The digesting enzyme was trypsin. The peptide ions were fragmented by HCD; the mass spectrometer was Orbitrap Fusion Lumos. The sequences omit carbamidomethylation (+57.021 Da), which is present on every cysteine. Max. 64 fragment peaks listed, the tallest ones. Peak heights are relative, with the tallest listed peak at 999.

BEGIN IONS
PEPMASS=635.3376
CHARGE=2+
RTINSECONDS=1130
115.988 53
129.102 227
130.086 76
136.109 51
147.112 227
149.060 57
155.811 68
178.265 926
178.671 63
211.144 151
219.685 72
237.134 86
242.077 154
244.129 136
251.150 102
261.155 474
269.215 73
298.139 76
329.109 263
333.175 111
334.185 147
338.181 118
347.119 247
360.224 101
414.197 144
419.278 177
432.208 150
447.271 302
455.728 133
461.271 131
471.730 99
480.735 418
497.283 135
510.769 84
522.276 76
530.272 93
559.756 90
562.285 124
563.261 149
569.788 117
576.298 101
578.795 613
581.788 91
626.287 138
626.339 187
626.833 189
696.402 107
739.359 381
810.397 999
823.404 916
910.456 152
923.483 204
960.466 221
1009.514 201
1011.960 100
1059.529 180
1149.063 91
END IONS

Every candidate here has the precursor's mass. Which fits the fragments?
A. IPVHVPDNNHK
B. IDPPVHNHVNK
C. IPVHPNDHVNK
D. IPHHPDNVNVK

Option C.

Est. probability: 0.99
Peak annotations: y1-H2O at 129.102, y1-NH3 at 130.086, y1 at 147.112, b2 at 211.144, VH internal at 237.134, y2-NH3 at 244.129, y2 at 261.155, PVH internal at 334.185, y3 at 360.224, a4 at 419.278, b4 at 447.271, b8²⁺ at 455.728, y8-H2O²⁺ at 471.730, y8²⁺ at 480.735, y4 at 497.283, y9²⁺ at 530.272, b10²⁺ at 562.285, y10-H2O²⁺ at 569.788, y10²⁺ at 578.795, precursor-H2O²⁺ at 626.339, y7 at 823.404, b8 at 910.456, y8 at 960.466, b9 at 1009.514, y9 at 1059.529
Probably co-isolated: GSDSIAYDKGEK (2+), giving y3 at 333.175, b4 at 347.119, y4 at 461.271, y5 at 576.298, y6 at 739.359, y7 at 810.397, y8 at 923.483